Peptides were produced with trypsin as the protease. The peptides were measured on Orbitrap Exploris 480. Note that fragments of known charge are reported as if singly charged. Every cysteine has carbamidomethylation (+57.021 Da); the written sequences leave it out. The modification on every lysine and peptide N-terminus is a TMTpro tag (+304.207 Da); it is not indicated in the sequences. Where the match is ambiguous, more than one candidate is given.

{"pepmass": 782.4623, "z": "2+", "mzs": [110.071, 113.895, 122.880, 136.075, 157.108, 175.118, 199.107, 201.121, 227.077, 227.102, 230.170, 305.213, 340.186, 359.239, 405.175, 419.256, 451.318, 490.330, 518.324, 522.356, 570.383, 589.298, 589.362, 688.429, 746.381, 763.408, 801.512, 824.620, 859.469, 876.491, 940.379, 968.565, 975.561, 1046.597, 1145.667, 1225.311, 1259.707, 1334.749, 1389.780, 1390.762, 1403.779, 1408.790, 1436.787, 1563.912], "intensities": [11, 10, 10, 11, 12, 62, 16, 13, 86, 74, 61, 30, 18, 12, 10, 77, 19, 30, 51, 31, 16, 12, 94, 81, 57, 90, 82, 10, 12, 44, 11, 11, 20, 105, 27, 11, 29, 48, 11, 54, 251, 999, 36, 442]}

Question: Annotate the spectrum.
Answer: 136.075 -> imm(Y), 157.108 -> y1-18, 175.118 -> y1, 305.213 -> tag ion, 359.239 -> y3, 405.175 -> internal PGSY, 419.256 -> b1, 490.330 -> a2, 518.324 -> b2, 589.298 -> internal PGSYLA, 589.362 -> b3, 688.429 -> b4, 746.381 -> y7-17, 763.408 -> y7, 801.512 -> b5, 859.469 -> y8-17, 876.491 -> y8, 975.561 -> y9, 1046.597 -> y10, 1145.667 -> y11, 1563.912 -> p

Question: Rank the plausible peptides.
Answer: NVAVLPGSYLAR
ID confidence: 99%
Close rivals: nothing close

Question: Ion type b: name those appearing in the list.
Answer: b1, b2, b3, b4 and b5.